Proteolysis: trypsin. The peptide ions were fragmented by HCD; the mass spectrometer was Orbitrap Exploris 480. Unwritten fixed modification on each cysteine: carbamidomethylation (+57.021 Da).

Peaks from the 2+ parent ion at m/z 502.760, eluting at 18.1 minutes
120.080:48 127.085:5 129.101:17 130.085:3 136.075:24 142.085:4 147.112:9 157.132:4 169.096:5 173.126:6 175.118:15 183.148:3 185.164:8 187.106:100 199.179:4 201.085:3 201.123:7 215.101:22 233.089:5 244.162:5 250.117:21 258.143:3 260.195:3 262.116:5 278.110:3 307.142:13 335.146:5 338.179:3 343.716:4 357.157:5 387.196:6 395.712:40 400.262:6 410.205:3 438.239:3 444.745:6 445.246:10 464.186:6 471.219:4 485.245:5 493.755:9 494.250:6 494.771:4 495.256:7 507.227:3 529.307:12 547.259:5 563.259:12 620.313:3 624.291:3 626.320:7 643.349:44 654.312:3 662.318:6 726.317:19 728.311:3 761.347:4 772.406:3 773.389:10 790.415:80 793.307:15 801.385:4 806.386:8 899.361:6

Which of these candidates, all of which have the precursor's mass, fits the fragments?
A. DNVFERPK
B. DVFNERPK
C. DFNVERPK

B - DVFNERPK. A count of matched b and y ions gives 6 for A, 10 for B and 6 for C.

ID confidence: 99%
Identified fragments: Imm-F (120.080), y1-H2O (129.101), y1-NH3 (130.085), y1 (147.112), a2 (187.106), b2 (215.101), y2 (244.162), internal FN (262.116), y6-NH3^2 (387.196), y6^2 (395.712), y3 (400.262), y7^2 (445.246), parent-H2O^2 (493.755), parent-NH3^2 (494.250), y4 (529.307), internal FNER (547.259), y5-NH3 (626.320), y5 (643.349), b6 (761.347), y6-H2O (772.406), y6-NH3 (773.389), y6 (790.415)